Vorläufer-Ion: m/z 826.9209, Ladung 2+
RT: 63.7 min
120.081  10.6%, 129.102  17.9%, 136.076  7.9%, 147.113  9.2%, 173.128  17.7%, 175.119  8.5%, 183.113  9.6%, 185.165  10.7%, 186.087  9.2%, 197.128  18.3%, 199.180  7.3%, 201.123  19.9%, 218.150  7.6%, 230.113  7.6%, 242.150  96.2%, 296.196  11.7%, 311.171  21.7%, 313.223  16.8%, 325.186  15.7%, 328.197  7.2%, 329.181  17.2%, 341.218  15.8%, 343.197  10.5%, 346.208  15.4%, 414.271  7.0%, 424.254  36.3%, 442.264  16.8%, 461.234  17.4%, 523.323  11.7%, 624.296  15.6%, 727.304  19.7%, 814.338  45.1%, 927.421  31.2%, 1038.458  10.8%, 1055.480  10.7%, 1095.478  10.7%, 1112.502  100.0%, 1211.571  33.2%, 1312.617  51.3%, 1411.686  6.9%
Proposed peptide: GALVTVGQLSCYDQAK
Reliability: 99%
Next best: -
PTMs: none; Molecular formula: C71H117N19O24S; Calculated mass: 1651.8240 Da; Precursor error: +2.0 ppm; Bond coverage: 13 of 15; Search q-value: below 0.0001; Measured neutral mass: 1651.827 Da
Peak labels:
129.102: y1-18
136.076: imm Y
147.113: y1
186.087: int GQ
201.123: y2-17
218.150: y2
242.150: b3
313.223: a4
328.197: y3-18
329.181: y3-17
341.218: b4
346.208: y3
414.271: a5
424.254: b5-18
442.264: b5
461.234: y4
523.323: b6-18
624.296: y5
727.304: y6
814.338: y7
927.421: y8
1038.458: y9-17
1055.480: y9
1095.478: y10-17
1112.502: y10
1211.571: y11
1312.617: y12
1411.686: y13

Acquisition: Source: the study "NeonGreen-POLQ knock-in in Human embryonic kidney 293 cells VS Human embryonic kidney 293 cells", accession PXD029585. In terms of species, the sample is from Homo sapiens. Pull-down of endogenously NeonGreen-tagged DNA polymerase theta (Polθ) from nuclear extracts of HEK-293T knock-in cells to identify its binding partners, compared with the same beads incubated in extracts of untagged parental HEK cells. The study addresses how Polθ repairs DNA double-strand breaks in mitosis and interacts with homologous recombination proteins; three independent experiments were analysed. The sample: strain: HEK-293T; material: nuclear extract; extract: mNeonGreen-Trap immunoprecipitation. Proteins were proteolysed with trypsin. Instrument: Orbitrap Exploris 480 (fragmentation by HCD).